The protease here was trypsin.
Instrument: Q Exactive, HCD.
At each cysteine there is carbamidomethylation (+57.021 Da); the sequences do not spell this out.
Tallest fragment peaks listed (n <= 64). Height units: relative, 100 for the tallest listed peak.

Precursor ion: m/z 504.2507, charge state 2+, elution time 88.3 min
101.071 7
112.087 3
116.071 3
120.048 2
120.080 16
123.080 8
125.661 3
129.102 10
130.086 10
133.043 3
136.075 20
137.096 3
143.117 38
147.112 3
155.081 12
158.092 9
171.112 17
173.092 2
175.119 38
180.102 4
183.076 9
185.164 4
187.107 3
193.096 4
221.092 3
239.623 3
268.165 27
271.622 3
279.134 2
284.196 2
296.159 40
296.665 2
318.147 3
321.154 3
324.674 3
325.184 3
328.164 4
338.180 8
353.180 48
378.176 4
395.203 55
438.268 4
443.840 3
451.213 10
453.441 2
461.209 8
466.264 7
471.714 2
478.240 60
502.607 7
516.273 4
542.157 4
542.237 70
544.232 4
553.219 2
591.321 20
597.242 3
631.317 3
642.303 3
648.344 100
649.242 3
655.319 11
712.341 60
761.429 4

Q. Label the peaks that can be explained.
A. 175.119 = y(1), 338.180 = y(2), 395.203 = y(3), 542.237 = y(4), 271.622 = y(4)(2+), 655.319 = y(5), 328.164 = y(5)(2+), 712.341 = y(6), 183.076 = b(2), 296.159 = b(3), 353.180 = b(4), 466.264 = b(5), 158.092 = y(1)-NH3, 321.154 = y(2)-NH3, 378.176 = y(3)-NH3, 478.240 = y(4)-CH4SO, 239.623 = y(4)-CH4SO(2+), 591.321 = y(5)-CH4SO, 648.344 = y(6)-CH4SO, 761.429 = y(7)-CH4SO, 279.134 = b(3)-NH3, 155.081 = a(2), 268.165 = a(3), 325.184 = a(4), 438.268 = a(5), 143.117 = int IG-CO, 171.112 = int IG, 193.096 = int GY-CO, 221.092 = int GY, 284.196 = int IGL, 318.147 = int GLM(+15.99), 101.071 = imm. Q, 112.087 = imm. R-NH3, 136.075 = imm. Y

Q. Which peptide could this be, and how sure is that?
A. (-17.03)-QAIGLM(+15.99)GYR, probability 99%

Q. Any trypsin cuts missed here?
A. The peptide contains none.

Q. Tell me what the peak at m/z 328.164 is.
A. You are looking at y(5)(2+) at m/z 328.164, which corresponds to the last 5 residues (LMGYR), charge 2+.